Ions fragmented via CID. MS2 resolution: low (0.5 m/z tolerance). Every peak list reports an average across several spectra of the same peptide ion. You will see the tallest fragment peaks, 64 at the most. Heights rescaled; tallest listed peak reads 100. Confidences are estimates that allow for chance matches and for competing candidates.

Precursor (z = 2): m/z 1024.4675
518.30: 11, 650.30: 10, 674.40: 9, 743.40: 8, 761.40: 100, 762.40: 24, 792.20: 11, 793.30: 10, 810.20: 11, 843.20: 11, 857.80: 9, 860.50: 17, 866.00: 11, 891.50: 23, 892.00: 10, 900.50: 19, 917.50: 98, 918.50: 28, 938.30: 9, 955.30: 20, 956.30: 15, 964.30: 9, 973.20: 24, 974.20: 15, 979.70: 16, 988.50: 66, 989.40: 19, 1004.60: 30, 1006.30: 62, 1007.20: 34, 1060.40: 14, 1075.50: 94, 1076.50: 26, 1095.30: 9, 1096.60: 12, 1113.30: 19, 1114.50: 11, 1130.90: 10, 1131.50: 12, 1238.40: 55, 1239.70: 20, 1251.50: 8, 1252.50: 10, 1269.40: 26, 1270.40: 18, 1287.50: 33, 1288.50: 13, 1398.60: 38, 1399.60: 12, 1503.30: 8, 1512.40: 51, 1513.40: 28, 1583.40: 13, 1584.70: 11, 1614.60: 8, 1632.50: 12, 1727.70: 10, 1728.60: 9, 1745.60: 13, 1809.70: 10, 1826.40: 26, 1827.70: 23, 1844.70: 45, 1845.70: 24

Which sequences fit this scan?
TFDTANC[Carbamidomethyl]YSAGVSEELVGK (prob. 0.99)

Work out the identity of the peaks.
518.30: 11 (unknown), 650.30: 10 (b6), 674.40: 9 (y6), 743.40: 8 (unknown), 761.40: 100 (y7), 762.40: 24 (y7 isotope), 792.20: 11 (b7-H2O), 793.30: 10 (unknown), 810.20: 11 (b7), 843.20: 11 (unknown), 857.80: 9 (unknown), 860.50: 17 (y8), 866.00: 11 (unknown), 891.50: 23 (y17-H2O++), 892.00: 10 (unknown), 900.50: 19 (y17++ or y9-NH3), 917.50: 98 (y9), 918.50: 28 (y9 isotope), 938.30: 9 (unknown), 955.30: 20 (b8-H2O), 956.30: 15 (unknown), 964.30: 9 (unknown), 973.20: 24 (b8), 974.20: 15 (b8 isotope), 979.70: 16 (unknown), 988.50: 66 (y10), 989.40: 19 (y10 isotope), 1004.60: 30 (unknown), 1006.30: 62 (unknown), 1007.20: 34 (unknown), 1060.40: 14 (b9), 1075.50: 94 (y11), 1076.50: 26 (y11 isotope), 1095.30: 9 (unknown), 1096.60: 12 (unknown), 1113.30: 19 (b10-H2O), 1114.50: 11 (b10-H2O isotope), 1130.90: 10 (unknown), 1131.50: 12 (b10), 1238.40: 55 (y12), 1239.70: 20 (unknown), 1251.50: 8 (unknown), 1252.50: 10 (unknown), 1269.40: 26 (b12-H2O), 1270.40: 18 (unknown), 1287.50: 33 (b12), 1288.50: 13 (b12 isotope), 1398.60: 38 (y13), 1399.60: 12 (y13 isotope), 1503.30: 8 (unknown), 1512.40: 51 (unknown), 1513.40: 28 (unknown), 1583.40: 13 (unknown), 1584.70: 11 (unknown), 1614.60: 8 (b15-H2O), 1632.50: 12 (b15), 1727.70: 10 (b16-H2O), 1728.60: 9 (b16-H2O isotope), 1745.60: 13 (b16), 1809.70: 10 (unknown), 1826.40: 26 (unknown), 1827.70: 23 (b17-NH3), 1844.70: 45 (b17), 1845.70: 24 (b17 isotope)

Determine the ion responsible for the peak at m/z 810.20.
Ion: b7. m/z: 810.20. Corresponds to the first 7 residues (TFDTANC), charge 1+.